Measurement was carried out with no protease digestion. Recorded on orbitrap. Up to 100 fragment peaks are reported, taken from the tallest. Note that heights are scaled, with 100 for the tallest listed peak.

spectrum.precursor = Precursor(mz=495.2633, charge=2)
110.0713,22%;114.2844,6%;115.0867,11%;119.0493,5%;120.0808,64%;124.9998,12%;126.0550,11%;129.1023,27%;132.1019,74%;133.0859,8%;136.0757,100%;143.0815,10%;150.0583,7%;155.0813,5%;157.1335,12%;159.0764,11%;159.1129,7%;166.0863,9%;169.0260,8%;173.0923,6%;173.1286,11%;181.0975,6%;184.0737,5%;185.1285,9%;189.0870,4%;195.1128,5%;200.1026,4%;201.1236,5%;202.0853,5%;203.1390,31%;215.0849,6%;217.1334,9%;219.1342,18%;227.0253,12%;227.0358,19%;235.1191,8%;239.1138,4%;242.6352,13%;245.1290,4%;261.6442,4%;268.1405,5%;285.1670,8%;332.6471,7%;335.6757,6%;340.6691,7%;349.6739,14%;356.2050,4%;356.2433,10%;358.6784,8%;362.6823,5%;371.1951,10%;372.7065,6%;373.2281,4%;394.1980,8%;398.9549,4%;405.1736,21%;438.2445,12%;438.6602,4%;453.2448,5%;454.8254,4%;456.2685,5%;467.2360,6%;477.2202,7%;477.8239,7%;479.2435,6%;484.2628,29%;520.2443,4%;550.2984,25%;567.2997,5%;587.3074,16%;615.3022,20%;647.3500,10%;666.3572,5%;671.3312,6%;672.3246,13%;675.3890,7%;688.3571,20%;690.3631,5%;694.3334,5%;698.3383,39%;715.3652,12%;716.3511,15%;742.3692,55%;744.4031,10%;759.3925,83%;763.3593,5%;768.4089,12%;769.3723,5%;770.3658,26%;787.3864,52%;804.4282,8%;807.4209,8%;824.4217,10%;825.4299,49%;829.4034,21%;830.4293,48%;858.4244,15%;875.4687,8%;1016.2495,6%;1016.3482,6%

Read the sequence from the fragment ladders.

A precursor at m/z 495.2633 with charge 2+ means a neutral mass of 988.512 Da.

Starting from a proton (1.007), the b series reads from the N-terminus:
b2 285.1670: +284.1597 = tentatively Q + R, order unknown
b3 356.2050: +71.0380 = A
b4 484.2628: +128.0578 = Q
b5 615.3022: +131.0394 = M
b6 716.3511: +101.0489 = T
b7 787.3864: +71.0353 = A
b8 858.4244: +71.0380 = A
Last b ion to whole peptide (MH+, less water): 113.08 = L/I

That gives [284.1597]AQMTAAL; these steps do not settle the rest. L is written for L/I.

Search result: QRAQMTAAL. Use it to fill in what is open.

- QR: calculated 284.160, observed 284.1597
Whole peptide: calculated 988.512 Da, measured 988.512.

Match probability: 99%
Explained peaks:
132.10 y1
185.13 y2-H2O
203.14 y2
242.64 b4++
268.14 b2-NH3
285.17 b2
349.67 b6-H2O++
356.21 b3
358.68 b6++
394.20 b7++
456.27 a4
467.24 b4-NH3
484.26 b4
587.31 a5
615.30 b5
688.36 a6
698.34 b6-H2O
716.35 b6
759.39 a7
769.37 b7-H2O
770.37 b7-NH3
787.39 b7
830.43 a8
858.42 b8